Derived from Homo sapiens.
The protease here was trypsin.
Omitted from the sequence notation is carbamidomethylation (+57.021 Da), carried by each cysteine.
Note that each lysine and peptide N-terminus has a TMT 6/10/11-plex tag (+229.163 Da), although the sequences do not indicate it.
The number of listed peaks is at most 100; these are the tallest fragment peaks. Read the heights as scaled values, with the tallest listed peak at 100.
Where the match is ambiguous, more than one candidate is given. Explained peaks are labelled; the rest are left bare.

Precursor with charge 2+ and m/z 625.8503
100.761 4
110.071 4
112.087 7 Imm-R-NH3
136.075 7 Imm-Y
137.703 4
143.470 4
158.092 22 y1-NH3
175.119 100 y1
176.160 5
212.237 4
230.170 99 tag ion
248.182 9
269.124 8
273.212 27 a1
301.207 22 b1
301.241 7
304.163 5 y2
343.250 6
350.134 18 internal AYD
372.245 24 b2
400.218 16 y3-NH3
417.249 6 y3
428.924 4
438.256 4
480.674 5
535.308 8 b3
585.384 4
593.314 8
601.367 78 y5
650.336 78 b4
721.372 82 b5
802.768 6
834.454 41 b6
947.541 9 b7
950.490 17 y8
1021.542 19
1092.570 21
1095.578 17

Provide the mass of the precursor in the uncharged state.
Mass (neutral) 1249.686 Da, computed as (m/z − 1.00728) × 2.

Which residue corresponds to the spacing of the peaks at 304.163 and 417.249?
A residue mass of 113.084, that of leucine or isoleucine (L/I), matches the observed gap of 113.086.

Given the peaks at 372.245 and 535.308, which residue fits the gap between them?
The difference is 163.063, which corresponds to tyrosine (Y), residue mass 163.063.

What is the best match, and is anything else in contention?
  AAYDAILER (prob. 0.99)

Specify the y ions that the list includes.
y1, y2, y3, y5 and y8.